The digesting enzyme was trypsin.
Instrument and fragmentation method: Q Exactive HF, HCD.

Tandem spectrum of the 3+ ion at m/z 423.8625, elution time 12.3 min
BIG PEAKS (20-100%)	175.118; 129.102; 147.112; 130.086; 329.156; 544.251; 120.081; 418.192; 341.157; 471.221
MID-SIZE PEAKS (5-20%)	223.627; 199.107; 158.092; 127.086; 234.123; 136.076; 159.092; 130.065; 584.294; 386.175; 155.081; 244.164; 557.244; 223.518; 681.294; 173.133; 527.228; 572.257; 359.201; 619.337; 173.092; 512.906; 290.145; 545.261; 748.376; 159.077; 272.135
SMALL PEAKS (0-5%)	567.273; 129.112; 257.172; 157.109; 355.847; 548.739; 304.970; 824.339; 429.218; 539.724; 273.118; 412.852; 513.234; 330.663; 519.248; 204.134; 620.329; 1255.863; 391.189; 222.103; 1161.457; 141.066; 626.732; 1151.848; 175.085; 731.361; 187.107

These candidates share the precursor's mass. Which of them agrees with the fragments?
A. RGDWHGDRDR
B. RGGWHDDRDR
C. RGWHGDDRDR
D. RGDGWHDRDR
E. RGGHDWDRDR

D; RGDGWHDRDR. Matched fragment ions of the b and y series: 7 for A, 5 for B, 5 for C, 9 for D and 5 for E.

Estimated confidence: confident, 99%
Marked peaks:
175.118  y1+
290.145  y2+
223.627  y3++
471.221  y7++
557.244  y9++
329.156  b3+
386.175  b4+
572.257  b5+
824.339  b7+
157.109  y1-H2O+
158.092  y1-NH3+
272.135  y2-H2O+
273.118  y2-NH3+
429.218  y3-NH3+
544.251  y4-NH3+
681.294  y5-NH3+
341.157  y5-NH3++
539.724  b9-NH3++
129.112  a1+
418.192  prec-NH3+++
159.092  Imm-W